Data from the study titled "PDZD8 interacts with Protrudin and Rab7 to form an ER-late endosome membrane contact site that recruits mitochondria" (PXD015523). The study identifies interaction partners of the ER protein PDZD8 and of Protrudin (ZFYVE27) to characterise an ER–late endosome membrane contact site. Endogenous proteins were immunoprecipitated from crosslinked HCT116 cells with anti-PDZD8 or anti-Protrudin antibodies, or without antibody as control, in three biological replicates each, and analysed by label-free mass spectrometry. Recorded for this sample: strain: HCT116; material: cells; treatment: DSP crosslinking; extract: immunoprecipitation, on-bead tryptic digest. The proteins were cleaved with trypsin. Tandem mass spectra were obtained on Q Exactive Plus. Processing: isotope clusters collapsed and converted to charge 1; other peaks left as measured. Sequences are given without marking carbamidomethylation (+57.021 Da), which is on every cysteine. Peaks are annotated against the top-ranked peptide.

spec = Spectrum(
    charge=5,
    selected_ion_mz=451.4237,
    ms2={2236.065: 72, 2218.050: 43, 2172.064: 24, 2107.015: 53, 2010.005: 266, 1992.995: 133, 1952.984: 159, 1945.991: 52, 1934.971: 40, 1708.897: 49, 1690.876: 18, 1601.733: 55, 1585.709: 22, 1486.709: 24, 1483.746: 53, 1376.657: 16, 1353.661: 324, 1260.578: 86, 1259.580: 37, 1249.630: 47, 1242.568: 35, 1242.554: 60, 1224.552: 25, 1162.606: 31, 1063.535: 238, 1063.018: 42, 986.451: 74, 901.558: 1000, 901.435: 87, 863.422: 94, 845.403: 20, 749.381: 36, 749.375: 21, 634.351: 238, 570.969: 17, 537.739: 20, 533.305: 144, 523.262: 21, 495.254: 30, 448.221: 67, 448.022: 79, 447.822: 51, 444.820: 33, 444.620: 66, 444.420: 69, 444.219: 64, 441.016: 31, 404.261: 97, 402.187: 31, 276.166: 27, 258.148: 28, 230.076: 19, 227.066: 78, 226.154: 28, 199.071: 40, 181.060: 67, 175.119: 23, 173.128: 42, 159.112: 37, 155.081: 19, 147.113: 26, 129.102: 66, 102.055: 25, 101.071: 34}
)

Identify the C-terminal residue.
K, lysine.

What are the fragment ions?
  147.113 y1
  404.261 y3
  533.305 y4
  634.351 y5
  749.381 y6
  863.422 y7
  1063.535 y9
  1162.606 y10
  1249.630 y11
  1483.746 y13
  495.254 y13^3+
  1708.897 y15
  1952.984 y17
  2010.005 y18
  1063.018 y19^2+
  129.102 y1-H2O
  258.148 y4-H2O^2+
  845.403 y7-H2O
  523.262 y9-H2O^2+
  1690.876 y15-H2O
  1934.971 y17-H2O
  1992.995 y18-NH3
  227.066 b2-NH3
  986.451 b9-H2O
  537.739 b10-NH3^2+
  1259.580 b12-H2O
  1260.578 b12-NH3
  1486.709 b14-H2O
  1601.733 b15-H2O
  101.071 a1
  447.822 prec-H2O^5+
  448.022 prec-NH3^5+
  155.081 internal GP
  226.154 internal PK
  230.076 internal ND
  102.055 immonium E
  448.221 prec-NH3^5+ 13C

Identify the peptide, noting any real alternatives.
QDGPM(+15.99)PKPHSVSLNDTETRK
Estimated confidence: secure

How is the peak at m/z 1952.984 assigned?
That peak, m/z 1952.984, is y17: the last 17 residues (PMPKPHSVSLNDTETRK), charge 1+.

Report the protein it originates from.
Vesicle-associated membrane protein-associated protein A (VAPA, Q9P0L0), residues 155 to 174.

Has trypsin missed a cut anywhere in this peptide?
Cleavage was missed after R19, for a total of 1.

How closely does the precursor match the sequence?
Taking 451.4244 as the calculated m/z, the error equals -1.5 ppm.